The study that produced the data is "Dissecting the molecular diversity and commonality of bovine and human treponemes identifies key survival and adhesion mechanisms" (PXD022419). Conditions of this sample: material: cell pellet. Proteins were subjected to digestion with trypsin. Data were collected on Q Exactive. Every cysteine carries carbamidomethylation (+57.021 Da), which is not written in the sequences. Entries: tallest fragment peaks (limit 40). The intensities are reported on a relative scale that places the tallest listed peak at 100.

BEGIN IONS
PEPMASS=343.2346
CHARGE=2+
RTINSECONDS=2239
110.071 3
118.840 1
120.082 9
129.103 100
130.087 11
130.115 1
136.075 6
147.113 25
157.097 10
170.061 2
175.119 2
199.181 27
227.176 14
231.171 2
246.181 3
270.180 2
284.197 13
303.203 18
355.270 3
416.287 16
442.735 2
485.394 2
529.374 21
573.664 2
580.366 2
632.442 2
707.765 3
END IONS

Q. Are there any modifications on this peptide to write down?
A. No, none to report.

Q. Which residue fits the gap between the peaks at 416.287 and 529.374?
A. With a residue mass of 113.084, leucine or isoleucine (L/I) matches the gap of 113.087.

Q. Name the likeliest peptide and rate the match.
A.
1) GVIIGVK (0.95)

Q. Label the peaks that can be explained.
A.
mz,ion
147.11,y1
246.18,y2
303.20,y3
416.29,y4
529.37,y5
157.10,b2
270.18,b3
130.09,y1-NH3
129.10,a2
199.18,internal II-CO
227.18,internal II
284.20,internal IIG